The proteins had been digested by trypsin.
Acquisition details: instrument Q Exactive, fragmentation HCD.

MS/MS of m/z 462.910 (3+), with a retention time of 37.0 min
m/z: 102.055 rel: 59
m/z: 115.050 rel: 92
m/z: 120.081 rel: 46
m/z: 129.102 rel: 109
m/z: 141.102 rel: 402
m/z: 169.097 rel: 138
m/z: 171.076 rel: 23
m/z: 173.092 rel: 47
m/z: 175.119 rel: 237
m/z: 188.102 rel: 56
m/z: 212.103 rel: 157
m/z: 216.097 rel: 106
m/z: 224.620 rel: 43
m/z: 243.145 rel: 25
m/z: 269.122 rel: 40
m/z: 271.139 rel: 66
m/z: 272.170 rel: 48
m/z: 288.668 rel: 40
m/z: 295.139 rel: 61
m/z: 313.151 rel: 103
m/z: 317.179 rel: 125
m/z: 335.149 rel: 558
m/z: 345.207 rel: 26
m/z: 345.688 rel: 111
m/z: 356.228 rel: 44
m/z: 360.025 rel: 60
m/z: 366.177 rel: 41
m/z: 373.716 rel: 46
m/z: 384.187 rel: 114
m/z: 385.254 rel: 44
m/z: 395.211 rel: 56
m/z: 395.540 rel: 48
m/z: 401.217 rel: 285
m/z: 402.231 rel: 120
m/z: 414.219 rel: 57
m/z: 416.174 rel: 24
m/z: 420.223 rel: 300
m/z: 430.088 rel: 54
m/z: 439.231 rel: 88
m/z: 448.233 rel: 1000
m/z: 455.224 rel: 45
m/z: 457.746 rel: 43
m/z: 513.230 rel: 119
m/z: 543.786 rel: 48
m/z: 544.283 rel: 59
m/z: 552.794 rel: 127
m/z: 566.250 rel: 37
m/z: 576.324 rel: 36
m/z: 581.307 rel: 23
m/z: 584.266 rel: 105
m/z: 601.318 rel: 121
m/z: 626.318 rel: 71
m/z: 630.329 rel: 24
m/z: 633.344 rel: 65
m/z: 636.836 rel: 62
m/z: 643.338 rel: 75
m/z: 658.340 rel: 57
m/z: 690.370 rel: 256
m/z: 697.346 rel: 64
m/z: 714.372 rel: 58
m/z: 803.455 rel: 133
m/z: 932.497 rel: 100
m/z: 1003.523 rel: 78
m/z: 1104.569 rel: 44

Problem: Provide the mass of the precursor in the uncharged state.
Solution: 1385.708 Da; that is (m/z − 1.00728) times 3.

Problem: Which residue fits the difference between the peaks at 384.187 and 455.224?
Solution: A gap of 71.037 fits alanine (A), residue mass 71.037.

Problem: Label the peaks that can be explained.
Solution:
  175.119 y1
  335.149 y2
  448.233 y3
  224.620 y3(2+)
  690.370 y4
  345.688 y4(2+)
  803.455 y5
  402.231 y5(2+)
  932.497 y6
  552.794 y8(2+)
  658.340 y10(2+)
  439.231 y10(3+)
  169.097 b2
  384.187 b4
  455.224 b5
  584.266 b6
  697.346 b7
  457.746 y6-H2O(2+)
  543.786 y8-H2O(2+)
  544.283 y8-NH3(2+)
  366.177 b4-H2O
  566.250 b6-H2O
  141.102 a2
  173.092 int TA
  188.102 int NT-CO
  212.103 int PN
  216.097 int NT
  295.139 int PNT-H2O
  313.151 int PNT
  356.228 int LK(gg)
  416.174 int NTAE
  513.230 int PNTAE
  102.055 Imm-E

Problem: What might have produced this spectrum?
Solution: APNTAELK(gg)IC(cam)R
How sure: 99%